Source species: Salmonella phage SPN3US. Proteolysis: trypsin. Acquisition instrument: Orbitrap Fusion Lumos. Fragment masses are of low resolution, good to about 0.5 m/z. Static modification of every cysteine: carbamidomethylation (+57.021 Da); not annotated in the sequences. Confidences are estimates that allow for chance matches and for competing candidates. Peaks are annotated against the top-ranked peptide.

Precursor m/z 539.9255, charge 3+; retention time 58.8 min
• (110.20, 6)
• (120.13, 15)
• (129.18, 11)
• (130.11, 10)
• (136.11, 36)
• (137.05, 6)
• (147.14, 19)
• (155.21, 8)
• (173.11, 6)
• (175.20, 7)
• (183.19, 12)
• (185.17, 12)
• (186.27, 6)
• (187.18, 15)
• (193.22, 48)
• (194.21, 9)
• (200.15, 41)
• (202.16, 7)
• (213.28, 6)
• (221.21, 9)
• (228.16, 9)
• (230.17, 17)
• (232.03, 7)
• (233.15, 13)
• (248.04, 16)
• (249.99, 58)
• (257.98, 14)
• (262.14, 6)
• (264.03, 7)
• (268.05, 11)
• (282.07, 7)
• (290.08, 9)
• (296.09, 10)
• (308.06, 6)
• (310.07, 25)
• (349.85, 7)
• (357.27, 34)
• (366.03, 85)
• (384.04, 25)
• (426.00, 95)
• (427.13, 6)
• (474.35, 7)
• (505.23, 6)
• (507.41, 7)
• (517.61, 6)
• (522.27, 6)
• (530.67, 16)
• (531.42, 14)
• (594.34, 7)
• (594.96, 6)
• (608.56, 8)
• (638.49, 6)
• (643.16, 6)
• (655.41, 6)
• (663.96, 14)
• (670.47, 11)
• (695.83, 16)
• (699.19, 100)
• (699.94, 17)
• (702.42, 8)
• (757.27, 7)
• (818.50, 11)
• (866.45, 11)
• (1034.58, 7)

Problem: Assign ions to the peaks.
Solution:
110.20 imm(H)
129.18 y1-H2O
136.11 imm(Y)
147.14 y1
200.15 a2
228.16 b2
357.27 y3
426.00 y10³⁺
638.49 y10²⁺
695.83 y11²⁺

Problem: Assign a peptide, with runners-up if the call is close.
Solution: NIDNEHM[Oxidation]YLDPIK [fairly confident]